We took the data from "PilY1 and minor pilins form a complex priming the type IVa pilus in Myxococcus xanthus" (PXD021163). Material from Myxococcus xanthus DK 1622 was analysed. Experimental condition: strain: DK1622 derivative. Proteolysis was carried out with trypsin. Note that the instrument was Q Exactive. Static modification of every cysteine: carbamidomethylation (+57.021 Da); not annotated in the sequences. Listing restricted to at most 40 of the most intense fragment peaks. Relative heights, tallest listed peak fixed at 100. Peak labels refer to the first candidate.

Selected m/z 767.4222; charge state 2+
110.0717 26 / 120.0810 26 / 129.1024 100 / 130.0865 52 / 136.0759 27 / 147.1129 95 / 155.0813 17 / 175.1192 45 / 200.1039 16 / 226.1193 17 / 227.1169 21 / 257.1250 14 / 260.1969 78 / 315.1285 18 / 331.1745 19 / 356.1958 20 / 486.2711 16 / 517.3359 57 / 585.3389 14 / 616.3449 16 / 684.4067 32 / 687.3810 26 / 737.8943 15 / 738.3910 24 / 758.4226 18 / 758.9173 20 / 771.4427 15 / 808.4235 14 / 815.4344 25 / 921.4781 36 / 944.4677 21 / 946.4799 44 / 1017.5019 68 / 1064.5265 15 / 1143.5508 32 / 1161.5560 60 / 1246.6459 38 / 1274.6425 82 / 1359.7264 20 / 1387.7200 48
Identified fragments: y_1+ at 147.1129, y_2+ at 260.1969, y_5+ at 517.3359, b_4+ at 486.2711, b_5+ at 585.3389, b_6+ at 684.4067, b_7+ at 771.4427, b_9+ at 1017.5019, b_11+ at 1161.5560, b_12+ at 1274.6425, b_13+ at 1387.7200, y_1-H2O+ at 129.1024, y_1-NH3+ at 130.0865, b_2-NH3+ at 227.1169, b_11-H2O+ at 1143.5508, a_12+ at 1246.6459, a_13+ at 1359.7264, precursor-H2O++ at 758.4226, precursor-NH3++ at 758.9173
Possible identities:
#1 SRLEVVSMDGSLLK (confidence 0.99)
Calculated monoisotopic mass: 1532.8232 Da; Bonds covered: 8 of 13; Source protein: Type I phosphodiesterase/nucleotide pyrophosphatase family protein (MXAN_4303, Q1D4E5); Protein positions: 400-413; Organism: Myxococcus xanthus; Observed mass: 1532.830 Da; Residues the ladder does not order: S1-E4, M8-D9, G10-S11